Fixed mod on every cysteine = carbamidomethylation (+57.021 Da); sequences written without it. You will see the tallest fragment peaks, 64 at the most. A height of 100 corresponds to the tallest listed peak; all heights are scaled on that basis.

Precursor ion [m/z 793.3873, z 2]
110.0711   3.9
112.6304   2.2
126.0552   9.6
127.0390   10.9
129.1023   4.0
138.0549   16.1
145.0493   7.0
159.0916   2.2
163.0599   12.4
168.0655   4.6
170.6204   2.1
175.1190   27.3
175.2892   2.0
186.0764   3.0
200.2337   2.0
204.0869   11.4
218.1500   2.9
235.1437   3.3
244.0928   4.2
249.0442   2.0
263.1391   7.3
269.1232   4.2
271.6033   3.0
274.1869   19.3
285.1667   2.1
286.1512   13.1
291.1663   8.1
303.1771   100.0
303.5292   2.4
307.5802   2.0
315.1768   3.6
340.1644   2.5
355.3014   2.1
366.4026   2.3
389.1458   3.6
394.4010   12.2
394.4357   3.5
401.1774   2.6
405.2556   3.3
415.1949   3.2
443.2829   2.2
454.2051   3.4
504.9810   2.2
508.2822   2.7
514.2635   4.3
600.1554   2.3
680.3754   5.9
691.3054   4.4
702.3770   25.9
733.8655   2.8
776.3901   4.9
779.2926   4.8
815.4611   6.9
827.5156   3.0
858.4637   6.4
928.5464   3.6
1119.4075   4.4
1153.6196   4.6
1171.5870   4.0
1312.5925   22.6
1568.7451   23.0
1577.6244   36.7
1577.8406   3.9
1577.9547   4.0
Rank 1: REEFEQVHQEVR
ID confidence: 90%
Also possible: none in contention
PTMs: none; Calculated mass: 1584.7645 Da; Error: -2.8 ppm; Explained intensity: 21%; Cleavages seen: 5 of 11; From protein: Spectrin beta chain (A0A3Q0KNV9); Taxon: Schistosoma mansoni
Peak identities: 175.1190 is y1, 274.1869 is y2, 1171.5870 is y9, 286.1512 is b2, 415.1949 is b3, 691.3054 is b5, 1312.5925 is b10, 514.2635 is y4-NH3, 269.1232 is b2-NH3, 401.1774 is b6-H2O(2+), 110.0711 is immonium H

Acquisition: Sample organism: Schistosoma mansoni. Conditions of this sample: material: esophageal fragment; time: adult, 45 days after mouse infection. Enzyme used for proteolysis: trypsin.